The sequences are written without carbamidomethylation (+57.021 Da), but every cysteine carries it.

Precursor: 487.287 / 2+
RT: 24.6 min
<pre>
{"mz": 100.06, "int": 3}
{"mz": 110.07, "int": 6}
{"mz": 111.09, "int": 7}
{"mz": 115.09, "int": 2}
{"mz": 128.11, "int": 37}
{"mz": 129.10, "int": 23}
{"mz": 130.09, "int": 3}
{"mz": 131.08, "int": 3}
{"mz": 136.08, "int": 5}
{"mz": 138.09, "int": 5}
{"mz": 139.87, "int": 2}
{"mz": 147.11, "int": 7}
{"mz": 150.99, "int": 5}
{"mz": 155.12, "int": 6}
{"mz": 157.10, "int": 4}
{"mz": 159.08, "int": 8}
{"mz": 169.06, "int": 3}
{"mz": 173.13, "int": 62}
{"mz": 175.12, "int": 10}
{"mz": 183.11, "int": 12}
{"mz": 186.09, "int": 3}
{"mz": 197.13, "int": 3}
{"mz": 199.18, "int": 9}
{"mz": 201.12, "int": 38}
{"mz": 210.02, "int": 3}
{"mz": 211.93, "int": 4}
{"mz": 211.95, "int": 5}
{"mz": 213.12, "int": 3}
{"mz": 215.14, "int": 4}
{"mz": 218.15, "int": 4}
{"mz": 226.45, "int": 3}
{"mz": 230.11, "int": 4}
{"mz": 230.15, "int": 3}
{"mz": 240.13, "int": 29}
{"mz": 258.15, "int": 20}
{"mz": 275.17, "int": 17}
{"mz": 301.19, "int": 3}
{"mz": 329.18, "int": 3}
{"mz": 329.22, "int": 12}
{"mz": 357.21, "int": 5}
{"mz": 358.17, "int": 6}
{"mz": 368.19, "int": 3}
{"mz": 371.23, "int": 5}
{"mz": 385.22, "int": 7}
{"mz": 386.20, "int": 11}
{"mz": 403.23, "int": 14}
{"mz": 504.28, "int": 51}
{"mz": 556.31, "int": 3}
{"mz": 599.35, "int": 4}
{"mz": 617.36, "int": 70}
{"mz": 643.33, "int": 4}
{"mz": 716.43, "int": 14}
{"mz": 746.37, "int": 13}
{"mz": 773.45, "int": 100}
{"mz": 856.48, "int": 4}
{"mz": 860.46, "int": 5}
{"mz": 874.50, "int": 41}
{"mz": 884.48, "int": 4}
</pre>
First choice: VTGVITQGAK 0.99
Modifications: none; Monoisotopic mass: 972.5604 Da; Matched intensity: 79%; Cleavages seen: 9 of 9; Measured neutral mass: 972.559 Da
Marked peaks:
<pre>
{"mz": 100.06, "int": 3} <n/a>
{"mz": 110.07, "int": 6} <n/a>
{"mz": 111.09, "int": 7} <n/a>
{"mz": 115.09, "int": 2} <n/a>
{"mz": 128.11, "int": 37} <n/a>
{"mz": 129.10, "int": 23} <y1-H2O+>
{"mz": 130.09, "int": 3} <y1-NH3+>
{"mz": 131.08, "int": 3} <internal TG-CO>
{"mz": 136.08, "int": 5} <n/a>
{"mz": 138.09, "int": 5} <n/a>
{"mz": 139.87, "int": 2} <n/a>
{"mz": 147.11, "int": 7} <y1+>
{"mz": 150.99, "int": 5} <n/a>
{"mz": 155.12, "int": 6} <n/a>
{"mz": 157.10, "int": 4} <internal GV>
{"mz": 159.08, "int": 8} <internal TG>
{"mz": 169.06, "int": 3} <n/a>
{"mz": 173.13, "int": 62} <a2+>
{"mz": 175.12, "int": 10} <n/a>
{"mz": 183.11, "int": 12} <b2-H2O+>
{"mz": 186.09, "int": 3} <internal QG>
{"mz": 197.13, "int": 3} <internal IT-H2O>
{"mz": 199.18, "int": 9} <n/a>
{"mz": 201.12, "int": 38} <b2+>
{"mz": 210.02, "int": 3} <n/a>
{"mz": 211.93, "int": 4} <n/a>
{"mz": 211.95, "int": 5} <n/a>
{"mz": 213.12, "int": 3} <n/a>
{"mz": 215.14, "int": 4} <internal IT>
{"mz": 218.15, "int": 4} <y2+>
{"mz": 226.45, "int": 3} <n/a>
{"mz": 230.11, "int": 4} <internal TQ>
{"mz": 230.15, "int": 3} <a3+>
{"mz": 240.13, "int": 29} <b3-H2O+>
{"mz": 258.15, "int": 20} <b3+>
{"mz": 275.17, "int": 17} <y3+>
{"mz": 301.19, "int": 3} <n/a>
{"mz": 329.18, "int": 3} <n/a>
{"mz": 329.22, "int": 12} <a4+>
{"mz": 357.21, "int": 5} <b4+>
{"mz": 358.17, "int": 6} <internal TQGA>
{"mz": 368.19, "int": 3} <n/a>
{"mz": 371.23, "int": 5} <internal TGVI>
{"mz": 385.22, "int": 7} <y4-H2O+>
{"mz": 386.20, "int": 11} <y4-NH3+>
{"mz": 403.23, "int": 14} <y4+>
{"mz": 504.28, "int": 51} <y5+>
{"mz": 556.31, "int": 3} <n/a>
{"mz": 599.35, "int": 4} <y6-H2O+>
{"mz": 617.36, "int": 70} <y6+>
{"mz": 643.33, "int": 4} <n/a>
{"mz": 716.43, "int": 14} <y7+>
{"mz": 746.37, "int": 13} <n/a>
{"mz": 773.45, "int": 100} <y8+>
{"mz": 856.48, "int": 4} <y9-H2O+>
{"mz": 860.46, "int": 5} <n/a>
{"mz": 874.50, "int": 41} <y9+>
{"mz": 884.48, "int": 4} <n/a>
</pre>

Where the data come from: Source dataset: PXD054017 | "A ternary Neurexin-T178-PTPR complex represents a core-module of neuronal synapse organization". Species listed for the study: Mus musculus and Rattus norvegicus. The peptides come from proteins digested with trypsin.